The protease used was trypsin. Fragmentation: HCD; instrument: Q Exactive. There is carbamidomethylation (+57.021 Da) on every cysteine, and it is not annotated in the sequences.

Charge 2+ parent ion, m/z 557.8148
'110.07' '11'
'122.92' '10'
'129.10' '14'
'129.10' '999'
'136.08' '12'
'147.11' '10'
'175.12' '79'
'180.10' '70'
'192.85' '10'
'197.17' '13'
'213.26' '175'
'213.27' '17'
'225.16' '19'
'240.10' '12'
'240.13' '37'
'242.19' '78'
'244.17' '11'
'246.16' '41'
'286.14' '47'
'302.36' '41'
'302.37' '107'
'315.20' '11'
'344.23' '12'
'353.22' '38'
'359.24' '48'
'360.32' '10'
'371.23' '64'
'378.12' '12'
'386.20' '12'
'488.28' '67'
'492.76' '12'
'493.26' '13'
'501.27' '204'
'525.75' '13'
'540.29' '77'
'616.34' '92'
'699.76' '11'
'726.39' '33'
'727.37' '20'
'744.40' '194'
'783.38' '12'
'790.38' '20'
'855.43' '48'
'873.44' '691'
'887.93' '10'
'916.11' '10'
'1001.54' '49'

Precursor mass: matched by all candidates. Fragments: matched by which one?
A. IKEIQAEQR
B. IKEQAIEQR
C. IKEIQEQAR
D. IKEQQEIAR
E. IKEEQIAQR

D fits best. Matched b and y ions per candidate: 7 for A, 8 for B, 8 for C, 11 for D and 7 for E.

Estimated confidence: 99%
Fragment assignments: {"175.12": "y1", "246.16": "y2", "359.24": "y3", "488.28": "y4", "616.34": "y5", "744.40": "y6", "873.44": "y7", "1001.54": "y8", "501.27": "y8^2+", "242.19": "b2", "371.23": "b3", "726.39": "y6-H2O", "727.37": "y6-NH3", "855.43": "y7-H2O", "492.76": "y8-NH3^2+", "225.16": "b2-NH3", "353.22": "b3-H2O", "386.20": "int. KEQ", "493.26": "y8-NH3^2+ 13C"}